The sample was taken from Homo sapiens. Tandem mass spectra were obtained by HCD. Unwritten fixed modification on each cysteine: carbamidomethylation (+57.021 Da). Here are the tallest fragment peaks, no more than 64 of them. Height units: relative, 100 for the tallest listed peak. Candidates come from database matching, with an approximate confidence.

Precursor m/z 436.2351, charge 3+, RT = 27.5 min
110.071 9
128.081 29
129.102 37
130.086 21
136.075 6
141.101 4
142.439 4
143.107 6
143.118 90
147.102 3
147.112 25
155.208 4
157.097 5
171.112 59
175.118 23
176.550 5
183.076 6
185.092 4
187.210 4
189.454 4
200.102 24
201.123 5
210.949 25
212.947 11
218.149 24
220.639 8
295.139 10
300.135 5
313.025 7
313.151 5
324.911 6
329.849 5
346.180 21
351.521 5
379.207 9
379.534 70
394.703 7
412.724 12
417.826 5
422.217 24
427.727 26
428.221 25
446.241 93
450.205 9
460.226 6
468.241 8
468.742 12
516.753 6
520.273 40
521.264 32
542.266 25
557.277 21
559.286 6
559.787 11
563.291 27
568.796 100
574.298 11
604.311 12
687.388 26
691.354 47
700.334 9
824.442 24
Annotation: 147.112 y1, 218.149 y2, 446.241 y4, 574.298 y5, 687.388 y6, 824.442 y7, 412.724 y7(2+), 520.273 y9(2+), 568.796 y10(2+), 379.534 y10(3+), 604.311 y11(2+), 171.112 b2, 129.102 y1-H2O, 130.086 y1-NH3, 201.123 y2-NH3, 557.277 y5-NH3, 468.241 y8-NH3(2+), 559.787 y10-H2O(2+), 143.118 a2, 157.097 int(PS-CO), 185.092 int(PS), 295.139 int(PSQ-H2O), 300.135 int(PMA), 313.151 int(PSQ), 379.207 int(QHL), 450.205 int(PSQH), 563.291 int(PSQHL), 691.354 int(PSQHLQ), 110.071 immonium H
Best candidate: VAPSQHLQPMAK
Probability correct: 99%
PTMs: none | Elemental formula: C57H95N17O16S | Bonds covered: 9 of 11 | Protein: Homeobox protein Hox-D4 (HOXD4, P09016) | Protein positions: 235-246 | Neutral mass: 1305.683 Da